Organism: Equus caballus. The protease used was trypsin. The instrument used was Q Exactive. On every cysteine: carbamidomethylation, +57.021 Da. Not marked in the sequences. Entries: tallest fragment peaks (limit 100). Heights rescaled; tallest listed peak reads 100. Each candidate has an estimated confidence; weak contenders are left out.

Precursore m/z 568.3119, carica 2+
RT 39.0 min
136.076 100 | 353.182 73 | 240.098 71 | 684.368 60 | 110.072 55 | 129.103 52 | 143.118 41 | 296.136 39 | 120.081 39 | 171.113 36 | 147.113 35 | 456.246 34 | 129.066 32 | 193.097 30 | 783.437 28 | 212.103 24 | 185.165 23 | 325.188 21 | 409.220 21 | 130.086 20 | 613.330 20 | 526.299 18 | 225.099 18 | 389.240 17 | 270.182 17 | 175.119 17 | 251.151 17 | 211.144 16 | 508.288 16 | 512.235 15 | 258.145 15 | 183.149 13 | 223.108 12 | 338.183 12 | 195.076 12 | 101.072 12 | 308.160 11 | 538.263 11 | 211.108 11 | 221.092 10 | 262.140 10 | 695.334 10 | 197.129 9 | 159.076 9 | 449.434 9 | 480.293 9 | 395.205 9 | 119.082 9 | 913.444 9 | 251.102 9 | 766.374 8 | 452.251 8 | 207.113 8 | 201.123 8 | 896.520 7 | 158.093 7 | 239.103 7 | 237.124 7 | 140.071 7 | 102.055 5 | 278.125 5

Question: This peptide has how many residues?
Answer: It has 10 residues.

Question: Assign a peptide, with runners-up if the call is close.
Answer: [Gln->pyro-Glu]-QQLVASHLEK
How sure: 0.99

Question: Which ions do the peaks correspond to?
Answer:
imm Q 101.072
imm E 102.055
imm H 110.072
y1-H2O 129.103
y1-NH3 130.086
y1 147.113
a2 212.103
b2 240.098
y2-H2O 258.145
internal ASH-H2O 278.125
internal ASH 296.136
a3 325.188
internal SHL 338.183
b3 353.182
y3 389.240
internal VASH 395.205
internal ASHL 409.220
b4 452.251
y4-H2O 508.288
y4 526.299
y5 613.330
y6 684.368
y7 783.437
y8 896.520

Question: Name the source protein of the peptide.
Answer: Dynactin subunit 2 (DCTN2, A0A9L0T5N9), residues 147 to 156 (not unique: other genes encoding it, 1).

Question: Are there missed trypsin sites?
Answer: Zero missed sites.

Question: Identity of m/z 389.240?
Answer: m/z 389.240 corresponds to y3, i.e. the last 3 residues (LEK), charge 1+.

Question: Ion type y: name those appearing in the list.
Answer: y1, y3, y4, y5, y6, y7 and y8.